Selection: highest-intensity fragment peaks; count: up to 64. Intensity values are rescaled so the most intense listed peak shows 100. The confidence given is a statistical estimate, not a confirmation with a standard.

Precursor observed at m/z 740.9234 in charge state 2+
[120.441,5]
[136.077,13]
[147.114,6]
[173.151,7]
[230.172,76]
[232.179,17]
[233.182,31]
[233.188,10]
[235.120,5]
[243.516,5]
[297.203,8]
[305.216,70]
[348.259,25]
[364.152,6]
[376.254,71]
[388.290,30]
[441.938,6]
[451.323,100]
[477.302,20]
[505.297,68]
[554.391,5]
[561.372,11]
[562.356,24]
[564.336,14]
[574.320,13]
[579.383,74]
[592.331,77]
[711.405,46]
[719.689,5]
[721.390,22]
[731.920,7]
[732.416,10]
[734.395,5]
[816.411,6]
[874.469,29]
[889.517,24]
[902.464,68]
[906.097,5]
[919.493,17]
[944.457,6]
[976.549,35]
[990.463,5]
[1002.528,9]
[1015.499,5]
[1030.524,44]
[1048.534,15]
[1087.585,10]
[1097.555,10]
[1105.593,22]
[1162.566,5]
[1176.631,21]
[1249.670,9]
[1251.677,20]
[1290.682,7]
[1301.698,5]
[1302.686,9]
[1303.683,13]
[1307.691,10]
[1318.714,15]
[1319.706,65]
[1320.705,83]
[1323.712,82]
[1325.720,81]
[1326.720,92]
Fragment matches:
imm Y: 136.077
intact tag: 305.216
a1: 348.259
int(ESF): 364.152
b1: 376.254
y1: 451.323
a2: 477.302
b2: 505.297
y2-H2O: 561.372
y2-NH3: 562.356
a3: 564.336
b3-H2O: 574.320
y2: 579.383
b3: 592.331
b4-H2O: 721.390
precursor-H2O(2+): 731.920
precursor-NH3(2+): 732.416
a5: 874.469
y4: 889.517
b5: 902.464
y5: 976.549
a6: 1002.528
b6: 1030.524
y6-H2O: 1087.585
y6: 1105.593
Likeliest peptide: [TMTpro]-AESFYQK[TMTpro] - 99%
PTMs: a TMTpro tag on the N-terminus and a TMTpro tag on K7 | Calculated monoisotopic mass: 1479.8219 Da | Explained intensity: 50% | Organism: Mus musculus | Measured neutral mass: 1479.832 Da | Order taken from the database: F4-Y5

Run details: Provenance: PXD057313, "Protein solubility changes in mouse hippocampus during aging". Organism of origin: Mus musculus. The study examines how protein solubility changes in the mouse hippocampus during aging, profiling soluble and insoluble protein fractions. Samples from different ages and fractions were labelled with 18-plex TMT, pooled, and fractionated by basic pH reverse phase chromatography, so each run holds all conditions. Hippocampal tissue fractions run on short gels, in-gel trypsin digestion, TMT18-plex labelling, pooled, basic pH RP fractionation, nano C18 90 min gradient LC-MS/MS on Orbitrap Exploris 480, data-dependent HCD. For digestion, trypsin was used. Acquired on Orbitrap Exploris 480 with HCD.